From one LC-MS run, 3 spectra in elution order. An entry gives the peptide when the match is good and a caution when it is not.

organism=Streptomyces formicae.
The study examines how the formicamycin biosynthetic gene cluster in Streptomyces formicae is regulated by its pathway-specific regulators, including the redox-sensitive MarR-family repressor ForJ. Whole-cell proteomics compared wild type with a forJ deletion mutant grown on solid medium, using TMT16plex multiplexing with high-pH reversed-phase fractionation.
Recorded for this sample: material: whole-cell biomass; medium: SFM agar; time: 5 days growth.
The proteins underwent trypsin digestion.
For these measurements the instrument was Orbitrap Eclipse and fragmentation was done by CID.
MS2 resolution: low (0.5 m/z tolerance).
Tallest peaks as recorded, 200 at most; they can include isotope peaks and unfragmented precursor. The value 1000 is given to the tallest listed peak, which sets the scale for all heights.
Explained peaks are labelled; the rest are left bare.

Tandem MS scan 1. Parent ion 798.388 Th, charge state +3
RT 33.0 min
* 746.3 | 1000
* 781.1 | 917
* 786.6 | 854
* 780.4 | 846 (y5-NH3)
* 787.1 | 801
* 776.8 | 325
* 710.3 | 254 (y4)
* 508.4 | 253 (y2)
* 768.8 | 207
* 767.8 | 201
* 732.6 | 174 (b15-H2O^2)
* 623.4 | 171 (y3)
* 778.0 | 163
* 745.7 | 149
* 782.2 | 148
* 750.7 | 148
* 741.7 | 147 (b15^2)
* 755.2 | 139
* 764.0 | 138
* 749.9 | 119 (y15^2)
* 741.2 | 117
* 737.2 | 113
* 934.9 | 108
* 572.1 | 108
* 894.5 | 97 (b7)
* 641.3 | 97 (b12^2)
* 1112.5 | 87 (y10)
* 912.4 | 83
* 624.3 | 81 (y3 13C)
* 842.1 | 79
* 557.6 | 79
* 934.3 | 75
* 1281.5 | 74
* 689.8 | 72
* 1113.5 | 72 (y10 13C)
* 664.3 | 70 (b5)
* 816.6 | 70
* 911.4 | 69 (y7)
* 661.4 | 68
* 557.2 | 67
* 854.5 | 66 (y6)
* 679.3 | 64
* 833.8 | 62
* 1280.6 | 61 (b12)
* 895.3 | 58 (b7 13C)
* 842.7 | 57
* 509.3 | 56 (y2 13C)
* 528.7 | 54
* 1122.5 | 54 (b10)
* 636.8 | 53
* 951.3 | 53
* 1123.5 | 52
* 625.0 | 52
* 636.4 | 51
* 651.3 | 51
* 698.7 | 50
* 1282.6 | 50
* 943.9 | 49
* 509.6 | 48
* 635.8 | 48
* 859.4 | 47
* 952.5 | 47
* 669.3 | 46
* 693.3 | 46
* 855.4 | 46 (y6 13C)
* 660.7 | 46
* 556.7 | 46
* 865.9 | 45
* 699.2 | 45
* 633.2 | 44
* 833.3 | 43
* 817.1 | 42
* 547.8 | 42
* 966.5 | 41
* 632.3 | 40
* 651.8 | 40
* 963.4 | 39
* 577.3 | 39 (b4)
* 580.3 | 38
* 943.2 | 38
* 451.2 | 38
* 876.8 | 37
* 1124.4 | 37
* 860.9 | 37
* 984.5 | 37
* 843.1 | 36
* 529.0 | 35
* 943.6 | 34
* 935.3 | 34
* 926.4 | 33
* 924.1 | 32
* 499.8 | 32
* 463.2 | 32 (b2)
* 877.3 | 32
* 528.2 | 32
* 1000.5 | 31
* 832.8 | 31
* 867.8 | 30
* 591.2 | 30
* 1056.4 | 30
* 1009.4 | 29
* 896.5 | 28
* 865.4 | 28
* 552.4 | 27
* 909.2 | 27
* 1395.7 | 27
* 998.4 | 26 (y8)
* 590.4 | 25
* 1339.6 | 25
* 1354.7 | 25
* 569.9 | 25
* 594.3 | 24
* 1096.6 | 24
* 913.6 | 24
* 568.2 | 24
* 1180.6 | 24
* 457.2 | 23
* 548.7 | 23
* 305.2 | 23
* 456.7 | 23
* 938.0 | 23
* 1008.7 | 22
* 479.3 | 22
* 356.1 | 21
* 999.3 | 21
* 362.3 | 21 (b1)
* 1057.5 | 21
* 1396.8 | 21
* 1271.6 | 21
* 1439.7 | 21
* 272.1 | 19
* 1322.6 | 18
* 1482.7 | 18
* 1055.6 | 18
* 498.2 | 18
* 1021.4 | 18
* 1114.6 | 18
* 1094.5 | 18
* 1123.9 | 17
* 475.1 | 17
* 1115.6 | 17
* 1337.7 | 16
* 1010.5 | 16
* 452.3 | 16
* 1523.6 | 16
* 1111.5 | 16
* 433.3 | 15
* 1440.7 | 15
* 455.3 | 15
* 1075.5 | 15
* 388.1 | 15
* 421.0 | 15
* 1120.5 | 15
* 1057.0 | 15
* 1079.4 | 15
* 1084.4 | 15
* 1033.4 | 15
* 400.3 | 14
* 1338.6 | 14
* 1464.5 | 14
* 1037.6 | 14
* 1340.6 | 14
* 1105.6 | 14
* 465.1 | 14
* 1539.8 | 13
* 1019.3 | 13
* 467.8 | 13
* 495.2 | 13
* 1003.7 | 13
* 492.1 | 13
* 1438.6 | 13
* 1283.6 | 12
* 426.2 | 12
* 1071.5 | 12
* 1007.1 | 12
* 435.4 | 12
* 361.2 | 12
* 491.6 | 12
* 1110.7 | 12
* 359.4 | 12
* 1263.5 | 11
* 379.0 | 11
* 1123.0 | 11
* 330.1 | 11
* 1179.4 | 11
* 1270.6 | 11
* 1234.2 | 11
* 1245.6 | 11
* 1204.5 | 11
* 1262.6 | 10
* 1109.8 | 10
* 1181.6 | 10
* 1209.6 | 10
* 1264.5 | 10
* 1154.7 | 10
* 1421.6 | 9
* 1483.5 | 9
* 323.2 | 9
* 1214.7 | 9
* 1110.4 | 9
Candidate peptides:
  [+304.2071]-GTGGSETGGNGTGGSGGSSDGK[+304.2071] with an M+1 precursor	95%

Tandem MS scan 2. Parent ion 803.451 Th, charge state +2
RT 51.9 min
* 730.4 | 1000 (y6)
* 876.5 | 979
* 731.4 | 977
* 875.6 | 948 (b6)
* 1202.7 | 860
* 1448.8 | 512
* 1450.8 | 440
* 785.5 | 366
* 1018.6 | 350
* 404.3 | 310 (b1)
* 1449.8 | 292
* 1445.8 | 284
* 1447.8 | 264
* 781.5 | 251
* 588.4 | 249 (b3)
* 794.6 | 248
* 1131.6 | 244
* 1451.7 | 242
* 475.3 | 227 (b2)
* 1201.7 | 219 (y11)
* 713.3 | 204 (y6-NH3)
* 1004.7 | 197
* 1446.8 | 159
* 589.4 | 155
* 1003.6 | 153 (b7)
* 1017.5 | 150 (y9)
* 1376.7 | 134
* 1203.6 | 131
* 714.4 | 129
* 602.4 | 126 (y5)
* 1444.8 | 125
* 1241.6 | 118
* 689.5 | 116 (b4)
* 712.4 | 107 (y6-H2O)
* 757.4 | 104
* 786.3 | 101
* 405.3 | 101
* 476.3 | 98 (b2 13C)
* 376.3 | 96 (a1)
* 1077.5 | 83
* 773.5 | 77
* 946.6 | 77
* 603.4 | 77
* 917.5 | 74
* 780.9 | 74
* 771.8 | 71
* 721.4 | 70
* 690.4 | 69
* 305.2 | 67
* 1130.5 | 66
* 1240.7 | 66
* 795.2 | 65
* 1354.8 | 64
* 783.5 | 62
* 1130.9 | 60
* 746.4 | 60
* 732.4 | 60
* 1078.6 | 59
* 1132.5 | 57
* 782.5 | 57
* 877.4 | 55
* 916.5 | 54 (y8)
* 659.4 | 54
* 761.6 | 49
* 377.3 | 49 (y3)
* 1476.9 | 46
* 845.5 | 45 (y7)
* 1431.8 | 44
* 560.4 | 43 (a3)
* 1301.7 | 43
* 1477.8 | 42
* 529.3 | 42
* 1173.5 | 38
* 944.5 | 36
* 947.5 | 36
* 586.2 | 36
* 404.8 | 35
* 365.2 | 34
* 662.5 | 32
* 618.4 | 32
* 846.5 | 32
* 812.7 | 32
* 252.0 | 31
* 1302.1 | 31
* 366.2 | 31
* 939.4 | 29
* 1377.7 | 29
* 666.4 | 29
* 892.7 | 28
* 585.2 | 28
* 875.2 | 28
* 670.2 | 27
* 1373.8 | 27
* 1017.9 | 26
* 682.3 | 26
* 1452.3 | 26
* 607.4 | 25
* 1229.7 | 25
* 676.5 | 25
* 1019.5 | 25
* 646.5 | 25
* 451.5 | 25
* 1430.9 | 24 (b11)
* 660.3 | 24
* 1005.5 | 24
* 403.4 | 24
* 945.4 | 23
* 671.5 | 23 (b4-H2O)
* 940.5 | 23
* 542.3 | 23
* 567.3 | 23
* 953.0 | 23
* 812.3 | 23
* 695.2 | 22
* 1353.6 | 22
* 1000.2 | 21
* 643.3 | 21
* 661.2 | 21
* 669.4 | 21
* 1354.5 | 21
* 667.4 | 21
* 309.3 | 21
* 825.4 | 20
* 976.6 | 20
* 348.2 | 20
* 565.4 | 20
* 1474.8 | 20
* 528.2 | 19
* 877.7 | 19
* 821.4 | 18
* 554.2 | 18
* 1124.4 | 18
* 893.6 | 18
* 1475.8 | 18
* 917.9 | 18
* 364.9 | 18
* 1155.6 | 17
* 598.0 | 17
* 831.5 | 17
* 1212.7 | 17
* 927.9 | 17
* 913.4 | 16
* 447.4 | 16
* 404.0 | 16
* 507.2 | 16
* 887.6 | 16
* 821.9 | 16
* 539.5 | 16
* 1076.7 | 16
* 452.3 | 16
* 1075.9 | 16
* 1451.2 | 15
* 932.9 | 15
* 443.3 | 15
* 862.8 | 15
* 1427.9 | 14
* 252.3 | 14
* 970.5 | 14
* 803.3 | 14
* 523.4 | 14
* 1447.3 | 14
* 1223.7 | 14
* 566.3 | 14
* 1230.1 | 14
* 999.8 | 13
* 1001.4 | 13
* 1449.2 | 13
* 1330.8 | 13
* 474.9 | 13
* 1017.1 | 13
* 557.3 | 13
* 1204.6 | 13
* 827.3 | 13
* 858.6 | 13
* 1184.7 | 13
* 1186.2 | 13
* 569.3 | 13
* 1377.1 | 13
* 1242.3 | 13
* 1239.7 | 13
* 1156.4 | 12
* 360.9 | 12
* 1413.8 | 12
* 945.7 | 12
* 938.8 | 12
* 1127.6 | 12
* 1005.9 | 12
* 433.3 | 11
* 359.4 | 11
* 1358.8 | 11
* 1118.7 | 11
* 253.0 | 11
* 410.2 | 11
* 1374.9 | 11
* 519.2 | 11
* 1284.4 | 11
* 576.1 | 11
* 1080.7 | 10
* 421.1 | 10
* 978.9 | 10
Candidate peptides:
  [+304.2071]-VAITADQPQTTR with an M+1 precursor	95%

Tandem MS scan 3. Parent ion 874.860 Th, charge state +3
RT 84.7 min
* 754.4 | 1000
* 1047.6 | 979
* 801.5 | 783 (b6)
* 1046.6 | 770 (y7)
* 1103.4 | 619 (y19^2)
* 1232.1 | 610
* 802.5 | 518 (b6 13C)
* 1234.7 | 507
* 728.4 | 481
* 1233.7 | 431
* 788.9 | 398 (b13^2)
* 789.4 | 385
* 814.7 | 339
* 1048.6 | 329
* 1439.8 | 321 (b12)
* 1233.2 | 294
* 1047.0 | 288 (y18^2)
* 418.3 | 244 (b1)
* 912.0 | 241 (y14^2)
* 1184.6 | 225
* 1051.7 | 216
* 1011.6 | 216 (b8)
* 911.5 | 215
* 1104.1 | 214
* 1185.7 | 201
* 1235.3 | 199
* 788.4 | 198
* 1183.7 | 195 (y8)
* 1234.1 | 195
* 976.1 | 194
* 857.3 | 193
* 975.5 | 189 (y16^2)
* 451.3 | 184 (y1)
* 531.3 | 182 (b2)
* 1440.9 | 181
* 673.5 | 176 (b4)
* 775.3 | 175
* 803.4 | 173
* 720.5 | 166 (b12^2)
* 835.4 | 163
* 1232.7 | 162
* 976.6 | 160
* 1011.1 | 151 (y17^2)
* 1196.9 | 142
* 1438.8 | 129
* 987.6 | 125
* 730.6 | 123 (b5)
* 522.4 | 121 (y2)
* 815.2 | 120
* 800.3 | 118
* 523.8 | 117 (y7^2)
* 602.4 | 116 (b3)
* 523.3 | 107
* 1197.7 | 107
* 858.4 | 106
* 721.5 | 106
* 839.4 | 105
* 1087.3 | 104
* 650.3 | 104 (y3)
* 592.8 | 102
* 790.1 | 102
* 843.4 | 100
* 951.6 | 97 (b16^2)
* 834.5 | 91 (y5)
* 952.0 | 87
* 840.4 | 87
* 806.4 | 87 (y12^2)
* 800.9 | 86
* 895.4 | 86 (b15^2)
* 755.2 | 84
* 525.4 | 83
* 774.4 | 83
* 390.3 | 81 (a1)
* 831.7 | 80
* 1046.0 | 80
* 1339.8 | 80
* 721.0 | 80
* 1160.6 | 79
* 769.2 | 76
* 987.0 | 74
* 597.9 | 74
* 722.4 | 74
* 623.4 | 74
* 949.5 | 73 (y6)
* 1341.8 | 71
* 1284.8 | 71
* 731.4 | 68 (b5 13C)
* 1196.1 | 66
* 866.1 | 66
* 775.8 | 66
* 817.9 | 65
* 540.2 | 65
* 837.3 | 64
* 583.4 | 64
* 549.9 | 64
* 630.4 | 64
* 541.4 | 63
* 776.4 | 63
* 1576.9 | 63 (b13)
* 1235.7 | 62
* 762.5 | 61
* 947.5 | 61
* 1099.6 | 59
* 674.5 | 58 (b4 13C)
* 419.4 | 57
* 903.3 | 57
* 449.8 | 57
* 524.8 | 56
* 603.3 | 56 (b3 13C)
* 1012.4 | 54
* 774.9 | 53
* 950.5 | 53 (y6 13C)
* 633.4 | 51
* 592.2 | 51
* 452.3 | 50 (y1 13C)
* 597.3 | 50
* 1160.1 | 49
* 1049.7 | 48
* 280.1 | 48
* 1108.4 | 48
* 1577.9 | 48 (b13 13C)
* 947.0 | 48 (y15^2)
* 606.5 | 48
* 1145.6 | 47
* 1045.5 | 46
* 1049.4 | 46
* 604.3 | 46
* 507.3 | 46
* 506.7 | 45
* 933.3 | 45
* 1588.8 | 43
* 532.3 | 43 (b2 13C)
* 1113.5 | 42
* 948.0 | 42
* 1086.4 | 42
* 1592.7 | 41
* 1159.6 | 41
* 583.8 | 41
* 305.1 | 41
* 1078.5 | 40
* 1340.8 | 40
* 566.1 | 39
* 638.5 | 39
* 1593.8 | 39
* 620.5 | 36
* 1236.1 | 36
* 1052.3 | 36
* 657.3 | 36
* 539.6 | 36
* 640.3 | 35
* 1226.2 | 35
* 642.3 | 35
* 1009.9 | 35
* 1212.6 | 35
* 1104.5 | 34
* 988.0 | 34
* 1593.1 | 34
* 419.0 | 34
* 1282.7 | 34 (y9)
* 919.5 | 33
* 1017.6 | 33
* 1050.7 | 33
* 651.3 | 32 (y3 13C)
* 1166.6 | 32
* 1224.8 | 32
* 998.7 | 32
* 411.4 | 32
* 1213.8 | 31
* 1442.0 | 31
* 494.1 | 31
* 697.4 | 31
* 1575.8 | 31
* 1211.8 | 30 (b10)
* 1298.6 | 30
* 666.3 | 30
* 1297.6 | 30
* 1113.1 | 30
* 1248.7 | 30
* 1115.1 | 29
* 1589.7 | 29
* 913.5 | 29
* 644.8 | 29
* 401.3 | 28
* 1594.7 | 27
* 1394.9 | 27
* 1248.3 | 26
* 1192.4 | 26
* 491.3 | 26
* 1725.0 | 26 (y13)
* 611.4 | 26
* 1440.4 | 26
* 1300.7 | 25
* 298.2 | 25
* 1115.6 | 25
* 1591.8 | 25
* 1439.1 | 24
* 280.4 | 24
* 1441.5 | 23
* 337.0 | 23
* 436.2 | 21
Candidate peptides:
  [+304.2071]-LLAAGAPLSLQ[+0.9840]VHPDLAQAK[+304.2071]	75%
  [+304.2071]-LLAAGAPLSLQVHPDLAQAK[+304.2071] with an M+1 precursor	5%
  [+304.2071]-ILAAGAPLSLQVHPDLAQAK[+304.2071] with an M+1 precursor	5%